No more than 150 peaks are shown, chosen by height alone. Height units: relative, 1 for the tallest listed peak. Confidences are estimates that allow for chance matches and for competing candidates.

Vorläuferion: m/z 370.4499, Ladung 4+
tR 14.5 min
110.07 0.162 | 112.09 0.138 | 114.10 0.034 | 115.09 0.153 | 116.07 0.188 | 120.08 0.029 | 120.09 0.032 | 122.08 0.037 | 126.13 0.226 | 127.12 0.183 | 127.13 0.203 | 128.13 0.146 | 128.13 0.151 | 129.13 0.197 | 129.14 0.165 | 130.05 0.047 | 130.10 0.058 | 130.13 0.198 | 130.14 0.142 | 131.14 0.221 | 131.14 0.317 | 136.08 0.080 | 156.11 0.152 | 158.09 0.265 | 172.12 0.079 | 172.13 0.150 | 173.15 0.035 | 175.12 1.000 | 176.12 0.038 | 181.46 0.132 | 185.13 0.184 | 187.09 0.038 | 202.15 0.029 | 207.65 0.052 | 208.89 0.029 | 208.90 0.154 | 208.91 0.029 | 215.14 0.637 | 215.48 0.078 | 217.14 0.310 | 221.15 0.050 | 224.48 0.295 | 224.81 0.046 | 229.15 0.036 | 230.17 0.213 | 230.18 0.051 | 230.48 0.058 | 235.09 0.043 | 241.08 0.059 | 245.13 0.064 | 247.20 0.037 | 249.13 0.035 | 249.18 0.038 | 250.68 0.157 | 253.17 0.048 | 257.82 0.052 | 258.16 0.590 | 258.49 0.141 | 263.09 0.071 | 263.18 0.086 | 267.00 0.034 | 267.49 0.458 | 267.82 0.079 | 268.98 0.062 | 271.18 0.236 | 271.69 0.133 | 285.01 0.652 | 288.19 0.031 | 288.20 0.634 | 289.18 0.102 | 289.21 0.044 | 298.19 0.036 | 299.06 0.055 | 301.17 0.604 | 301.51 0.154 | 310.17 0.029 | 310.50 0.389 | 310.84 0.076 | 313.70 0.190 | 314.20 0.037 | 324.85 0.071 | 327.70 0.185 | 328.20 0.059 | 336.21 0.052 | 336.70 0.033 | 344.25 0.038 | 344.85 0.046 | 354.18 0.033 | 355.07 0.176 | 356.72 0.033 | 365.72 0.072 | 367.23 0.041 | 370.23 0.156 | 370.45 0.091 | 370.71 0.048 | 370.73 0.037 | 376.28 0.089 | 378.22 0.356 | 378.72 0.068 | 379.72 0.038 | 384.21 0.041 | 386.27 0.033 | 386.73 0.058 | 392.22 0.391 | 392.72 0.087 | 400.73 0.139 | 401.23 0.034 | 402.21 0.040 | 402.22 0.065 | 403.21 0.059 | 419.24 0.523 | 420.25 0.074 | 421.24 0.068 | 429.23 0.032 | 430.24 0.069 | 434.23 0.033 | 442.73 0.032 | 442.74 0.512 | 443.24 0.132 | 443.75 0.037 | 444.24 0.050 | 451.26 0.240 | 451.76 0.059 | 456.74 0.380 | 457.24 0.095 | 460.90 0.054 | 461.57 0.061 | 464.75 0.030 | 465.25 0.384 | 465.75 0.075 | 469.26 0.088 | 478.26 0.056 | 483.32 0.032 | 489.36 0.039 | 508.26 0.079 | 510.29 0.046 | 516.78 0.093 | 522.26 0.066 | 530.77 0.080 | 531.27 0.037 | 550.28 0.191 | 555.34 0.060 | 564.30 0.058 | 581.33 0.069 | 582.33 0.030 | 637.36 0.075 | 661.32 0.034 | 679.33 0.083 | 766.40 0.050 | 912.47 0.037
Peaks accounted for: 112.09 = imm(R-NH3), 126.13 = reporter, 127.12 = reporter, 127.13 = reporter, 128.13 = reporter, 128.13 = reporter, 129.13 = reporter, 129.14 = reporter, 130.13 = reporter, 130.14 = reporter, 131.14 = reporter, 131.14 = reporter, 158.09 = y1-NH3+, 175.12 = y1+, 176.12 = y1+ iso1, 181.46 = b2+++, 217.14 = internal MI-CO, 224.48 = b3+++, 224.81 = b3+++ iso1, 230.17 = whole tag, 235.09 = internal MM-CO, 245.13 = internal MI, 263.09 = internal MM, 263.18 = b2-NH3++, 267.49 = b4+++, 267.82 = b4+++ iso1, 271.18 = y2-NH3+, 271.69 = b2++, 288.20 = y2+, 289.21 = y2+ iso1, 310.50 = b5+++, 310.84 = b5+++ iso1, 327.70 = b3-NH3++, 328.20 = b3-NH3++ iso1, 336.21 = b3++, 354.18 = b6+++, 370.45 = precursor++++, 386.27 = b1+, 392.22 = b4-NH3++, 392.72 = b4-NH3++ iso1, 400.73 = b4++, 401.23 = y3-H2O+, 402.22 = y3-NH3+, 419.24 = y3+, 420.25 = y3+ iso1, 456.74 = b5-NH3++, 457.24 = b5-NH3++ iso1, 465.25 = b5++, 465.75 = b5++ iso1, 522.26 = b6-NH3++, 530.77 = b6++, 531.27 = b6++ iso1, 550.28 = y4+, 661.32 = y5-H2O+, 679.33 = y5+, 912.47 = b5-NH3+
Peptide call: (tmt)-RREEEMMIR
Chance of being right: 0.99
Calculated mass: 1477.7696 Da | Precursor error: +0.6 ppm | Bond coverage: 8 of 8 | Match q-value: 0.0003 | Taxon: Homo sapiens | Observed mass: 1477.770 Da | Residues whose order the peaks leave open: none

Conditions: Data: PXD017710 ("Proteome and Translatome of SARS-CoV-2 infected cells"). Species of origin: Homo sapiens. Recorded for this sample: run type: fraction series; material: cells; fraction: 2. The proteins were cleaved with trypsin. The measurements used Q Exactive HF as the mass spectrometer and HCD for fragmentation.